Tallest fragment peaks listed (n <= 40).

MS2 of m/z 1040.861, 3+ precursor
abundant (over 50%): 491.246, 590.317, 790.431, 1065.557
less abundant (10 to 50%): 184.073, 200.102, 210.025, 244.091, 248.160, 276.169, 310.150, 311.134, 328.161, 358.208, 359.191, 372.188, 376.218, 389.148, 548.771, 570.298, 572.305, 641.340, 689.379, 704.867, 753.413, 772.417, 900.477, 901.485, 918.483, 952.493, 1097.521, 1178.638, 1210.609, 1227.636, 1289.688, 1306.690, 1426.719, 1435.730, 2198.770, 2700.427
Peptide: QAQFKPLADDLQAQMEQLFQTVVDQTK (0.99)
Modifications: none
Monoisotopic mass: 3119.5598 Da
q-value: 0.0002
Protein: Type-4 ice-structuring protein LS-12 (AFP4, B5XDA4)
Interpreted peaks: 248.160 [y2]; 376.218 [y3]; 491.246 [y4]; 590.317 [y5]; 689.379 [y6]; 790.431 [y7]; 918.483 [y8]; 1065.557 [y9]; 1178.638 [y10]; 1306.690 [y11]; 1435.730 [y12]; 200.102 [b2]; 328.161 [b3]; 1227.636 [b11]; 1426.719 [b13]; 358.208 [y3-H2O]; 359.191 [y3-NH3]; 572.305 [y5-H2O]; 772.417 [y7-H2O]; 900.477 [y8-H2O]; 1289.688 [y11-NH3]; 310.150 [b3-H2O]; 311.134 [b3-NH3]; 1097.521 [b10-NH3]; 548.771 [b10-H2O(2+)]; 1210.609 [b11-NH3]; 704.867 [b13-H2O(2+)]; 244.091 [internal-DQ]; 276.169 [internal-FK]; 389.148 [internal-QME]

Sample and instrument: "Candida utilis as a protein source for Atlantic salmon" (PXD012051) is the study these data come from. Biological source: Salmo salar. Experimental condition: material: blood plasma. Protein cleavage by trypsin. Measurements were performed with Q Exactive as the instrument.